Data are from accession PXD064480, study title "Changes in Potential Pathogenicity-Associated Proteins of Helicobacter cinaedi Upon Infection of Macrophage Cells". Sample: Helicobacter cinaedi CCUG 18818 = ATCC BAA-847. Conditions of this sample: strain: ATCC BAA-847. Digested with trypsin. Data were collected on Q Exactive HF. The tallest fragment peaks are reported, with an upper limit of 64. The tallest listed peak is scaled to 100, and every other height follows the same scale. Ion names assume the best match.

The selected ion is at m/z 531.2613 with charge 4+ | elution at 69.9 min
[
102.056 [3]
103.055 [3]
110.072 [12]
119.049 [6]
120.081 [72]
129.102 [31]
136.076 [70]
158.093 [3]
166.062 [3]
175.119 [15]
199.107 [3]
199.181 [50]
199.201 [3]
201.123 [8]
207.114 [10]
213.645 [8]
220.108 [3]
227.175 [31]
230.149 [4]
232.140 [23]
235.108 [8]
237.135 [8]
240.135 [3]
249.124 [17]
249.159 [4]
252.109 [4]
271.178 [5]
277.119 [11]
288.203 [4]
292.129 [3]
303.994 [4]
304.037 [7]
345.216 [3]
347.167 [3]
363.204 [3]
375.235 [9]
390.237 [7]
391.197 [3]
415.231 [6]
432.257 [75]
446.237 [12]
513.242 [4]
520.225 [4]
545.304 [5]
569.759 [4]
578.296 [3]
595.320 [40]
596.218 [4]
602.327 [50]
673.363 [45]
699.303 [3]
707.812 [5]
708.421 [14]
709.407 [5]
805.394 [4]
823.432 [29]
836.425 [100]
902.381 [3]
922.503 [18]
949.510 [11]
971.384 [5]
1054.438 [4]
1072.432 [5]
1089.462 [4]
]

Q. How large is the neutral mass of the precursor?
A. It comes to 2121.016 Da, via (m/z − 1.00728) × 4.

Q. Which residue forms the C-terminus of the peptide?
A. R, arginine.

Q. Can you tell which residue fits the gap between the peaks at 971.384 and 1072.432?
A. A residue mass of 101.048, that of threonine (T), matches the observed gap of 101.048.

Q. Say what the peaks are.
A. {"175.119": "y1 +R", "288.203": "y2 +I", "375.235": "y3 +S", "432.257": "y4 +G", "595.320": "y5 +Y", "823.432": "y7 +DI", "922.503": "y8 +V", "805.394": "y14 2+", "277.119": "b2 +FE", "513.242": "b4 +VH", "971.384": "b8", "1072.432": "b9 +T", "707.812": "b12 2+ +KVD", "158.093": "y1-NH3", "271.178": "y2-NH3", "415.231": "y4-NH3", "578.296": "y5-NH3", "699.303": "b12-NH3 2+", "249.124": "a2", "201.123": "internal SI", "230.149": "internal TK", "237.135": "internal VH", "252.109": "internal HN", "102.056": "immonium E", "110.072": "immonium H", "120.081": "immonium F", "136.076": "immonium Y"}

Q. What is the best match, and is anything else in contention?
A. FEVHNNDDTKVDIYGSIR
Chance of being right: 99%

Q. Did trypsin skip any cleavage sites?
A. The enzyme failed to cut after K10, giving a count of 1.

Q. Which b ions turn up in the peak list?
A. b2, b4, b8, b9 and b12.

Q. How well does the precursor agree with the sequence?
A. The m/z should be 531.2605 in theory, so the error is +1.6 ppm.